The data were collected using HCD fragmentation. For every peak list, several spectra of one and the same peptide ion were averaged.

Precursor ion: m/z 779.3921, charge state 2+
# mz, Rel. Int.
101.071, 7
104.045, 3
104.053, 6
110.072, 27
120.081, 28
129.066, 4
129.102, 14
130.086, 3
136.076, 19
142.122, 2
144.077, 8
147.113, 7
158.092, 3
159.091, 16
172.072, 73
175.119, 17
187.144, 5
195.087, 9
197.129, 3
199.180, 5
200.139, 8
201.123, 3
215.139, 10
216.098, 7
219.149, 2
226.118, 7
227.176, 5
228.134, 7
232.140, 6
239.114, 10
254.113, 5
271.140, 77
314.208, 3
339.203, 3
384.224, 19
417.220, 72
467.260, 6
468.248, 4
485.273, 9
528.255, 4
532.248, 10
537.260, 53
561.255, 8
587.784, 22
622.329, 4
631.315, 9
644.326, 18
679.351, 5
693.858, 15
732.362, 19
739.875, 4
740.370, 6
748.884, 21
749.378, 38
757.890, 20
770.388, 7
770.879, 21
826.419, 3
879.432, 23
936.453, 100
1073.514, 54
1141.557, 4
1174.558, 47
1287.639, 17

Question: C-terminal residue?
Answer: R (arginine).

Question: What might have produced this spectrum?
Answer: (carb)-QVLTHGFTVDGQGR
Chance of being right: 0.99

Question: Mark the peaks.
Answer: 175.119 (y(1)) | 232.140 (y(2)) | 417.220 (y(4)) | 532.248 (y(5)) | 631.315 (y(6)) | 732.362 (y(7)) | 879.432 (y(8)) | 936.453 (y(9)) | 1073.514 (y(10)) | 537.260 (y(10)++) | 1174.558 (y(11)) | 587.784 (y(11)++) | 1287.639 (y(12)) | 644.326 (y(12)++) | 693.858 (y(13)++) | 172.072 (b(1)) | 271.140 (b(2)) | 384.224 (b(3)) | 485.273 (b(4)) | 622.329 (b(5)) | 679.351 (b(6)) | 826.419 (b(7)) | 1141.557 (b(10)) | 158.092 (y(1)-NH3) | 528.255 (y(10)-H2O++) | 254.113 (b(2)-NH3) | 467.260 (b(4)-H2O) | 468.248 (b(4)-NH3) | 144.077 (a(1)) | 770.388 (prec-H2O++) | 770.879 (prec-NH3++) | 187.144 (int LT-CO) | 195.087 (int HG) | 197.129 (int LT-H2O) | 201.123 (int TV) | 215.139 (int LT) | 239.114 (int TH) | 314.208 (int VLT) | 101.071 (Imm-Q) | 110.072 (Imm-H) | 120.081 (Imm-F)

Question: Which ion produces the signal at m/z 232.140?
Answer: The ion y(2) gives the peak at m/z 232.140; it corresponds to the last 2 residues (GR), charge 1+.

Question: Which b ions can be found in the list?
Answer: b1, b2, b3, b4, b5, b6, b7 and b10.

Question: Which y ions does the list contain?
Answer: y1, y2, y4, y5, y6, y7, y8, y9, y10, y11, y12 and y13.